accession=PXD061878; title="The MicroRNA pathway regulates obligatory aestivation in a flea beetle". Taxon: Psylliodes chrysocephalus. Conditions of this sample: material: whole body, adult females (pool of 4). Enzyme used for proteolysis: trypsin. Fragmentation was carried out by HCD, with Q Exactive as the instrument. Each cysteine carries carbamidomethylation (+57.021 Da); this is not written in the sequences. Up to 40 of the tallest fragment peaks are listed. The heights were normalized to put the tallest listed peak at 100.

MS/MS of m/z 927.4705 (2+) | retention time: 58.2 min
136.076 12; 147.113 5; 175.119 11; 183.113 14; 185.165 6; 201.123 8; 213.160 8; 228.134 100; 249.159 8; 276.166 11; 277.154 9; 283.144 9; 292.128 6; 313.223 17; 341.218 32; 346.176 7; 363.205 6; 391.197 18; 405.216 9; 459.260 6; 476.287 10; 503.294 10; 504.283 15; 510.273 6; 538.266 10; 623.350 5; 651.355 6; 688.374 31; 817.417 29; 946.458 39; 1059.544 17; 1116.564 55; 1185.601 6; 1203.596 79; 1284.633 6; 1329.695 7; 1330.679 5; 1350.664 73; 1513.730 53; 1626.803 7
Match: GAVIYFSGLEEGQNLTR, 99%
Calculated mass: 1852.9319 Da; Mass error: -3.0 ppm; Matched intensity: 85%; Bond coverage: 12 of 16; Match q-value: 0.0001; Protein's organism: Psylliodes chrysocephalus; Order not shown by the fragments: G1-V3, G12-Q13, N14-L15
Marked peaks: Y immonium 136.08 | y1 175.12 | internal-VI-CO 185.17 | internal-VI 213.16 | b3 228.13 | internal-IY-CO 249.16 | y2 276.17 | internal-IY 277.15 | internal-FSG 292.13 | a4 313.22 | b4 341.22 | internal-FSGL 405.22 | a5 476.29 | y4 503.29 | b5 504.28 | b6 651.36 | y6 688.37 | y7 817.42 | y8 946.46 | y9 1059.54 | y10 1116.56 | y11 1203.60 | y12 1350.66 | y13 1513.73 | y14 1626.80